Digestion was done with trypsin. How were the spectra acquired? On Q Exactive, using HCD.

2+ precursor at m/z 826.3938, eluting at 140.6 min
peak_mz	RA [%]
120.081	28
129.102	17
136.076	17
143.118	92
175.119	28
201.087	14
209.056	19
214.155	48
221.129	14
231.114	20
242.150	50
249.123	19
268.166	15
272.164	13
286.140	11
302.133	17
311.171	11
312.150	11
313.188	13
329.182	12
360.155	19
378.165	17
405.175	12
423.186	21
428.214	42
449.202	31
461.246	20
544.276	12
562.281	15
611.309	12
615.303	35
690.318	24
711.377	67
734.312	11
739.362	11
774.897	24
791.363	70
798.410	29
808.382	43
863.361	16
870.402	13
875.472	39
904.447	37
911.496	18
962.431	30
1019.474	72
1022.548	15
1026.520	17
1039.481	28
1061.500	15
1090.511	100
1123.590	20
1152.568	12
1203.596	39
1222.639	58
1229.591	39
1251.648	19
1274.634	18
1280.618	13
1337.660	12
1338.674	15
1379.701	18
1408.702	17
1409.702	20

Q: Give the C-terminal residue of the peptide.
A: Residue: arginine (R).

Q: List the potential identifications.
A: FTEALADITNDANTR
P(correct): 0.90
Runners-up: none

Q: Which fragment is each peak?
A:
120.081	F immonium
175.119	y1
221.129	a2
231.114	b2-H2O
249.123	b2
302.133	int(TEA)
311.171	int(ITN-H2O)
329.182	int(ITN)
360.155	b3-H2O
378.165	b3
449.202	b4
461.246	y4
544.276	b5-H2O
562.281	b5
690.318	y6
791.363	y7
904.447	y8
1019.474	y9
1090.511	y10
1203.596	y11
1274.634	y12

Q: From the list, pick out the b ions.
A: b2, b3, b4 and b5.

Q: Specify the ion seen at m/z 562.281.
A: The ion at m/z 562.281 is b5, corresponding to the first 5 residues (FTEAL), charge 1+.

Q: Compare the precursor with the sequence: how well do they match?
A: The deviation from the calculated m/z of 826.3997 is -7.2 ppm.

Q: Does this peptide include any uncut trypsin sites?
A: Missed cleavages: none.